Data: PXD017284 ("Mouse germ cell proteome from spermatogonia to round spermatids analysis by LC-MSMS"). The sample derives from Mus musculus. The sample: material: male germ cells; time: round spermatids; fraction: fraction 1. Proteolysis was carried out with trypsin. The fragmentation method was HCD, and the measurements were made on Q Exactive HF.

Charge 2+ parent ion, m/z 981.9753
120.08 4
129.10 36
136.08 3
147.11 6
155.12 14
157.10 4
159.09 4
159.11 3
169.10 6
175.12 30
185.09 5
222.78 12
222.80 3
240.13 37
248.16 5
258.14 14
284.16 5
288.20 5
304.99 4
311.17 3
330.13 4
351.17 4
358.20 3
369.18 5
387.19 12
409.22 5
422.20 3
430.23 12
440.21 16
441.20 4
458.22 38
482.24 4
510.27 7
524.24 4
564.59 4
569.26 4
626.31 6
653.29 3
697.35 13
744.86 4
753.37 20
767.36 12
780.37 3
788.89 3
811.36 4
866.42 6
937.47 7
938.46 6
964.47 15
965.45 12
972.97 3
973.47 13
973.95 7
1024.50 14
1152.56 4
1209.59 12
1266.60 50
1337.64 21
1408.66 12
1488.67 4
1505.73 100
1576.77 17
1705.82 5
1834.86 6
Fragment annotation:
175.12  y1 +R
409.22  y3 +FS
510.27  y4 +T
767.36  y6 +QE
866.42  y7 +V
937.47  y8 +A
1024.50  y9 +S
1152.56  y10 +Q
1209.59  y11 +G
1266.60  y12 +G
1337.64  y13 +A
1408.66  y14 +A
1505.73  y15 +P
753.37  y15^2+
1576.77  y16 +A
788.89  y16^2+
1705.82  y17 +E
1834.86  y18 +E
258.14  b2 +KE
387.19  b3 +E
458.22  b4 +A
626.31  b6 +PA
697.35  b7 +A
744.86  y15-NH3^2+
780.37  y16-NH3^2+
240.13  b2-H2O
369.18  b3-H2O
440.21  b4-H2O
441.20  b4-NH3
430.23  a4
972.97  prec-H2O^2+
973.47  prec-NH3^2+
169.10  internal AP
311.17  internal APAA
330.13  internal EEA
120.08  immonium F
Best hit: KEEAPAAGGQSAVQETFSR (99%)
Modifications: none
Calculated mass: 1961.9443 Da
Error: -4.2 ppm
Explained intensity: 74%
Bonds covered: 16 of 18
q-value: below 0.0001
Species: Mus musculus
Precursor neutral mass: 1961.936 Da
Stretches of unproven order: Q14-E15, F17-S18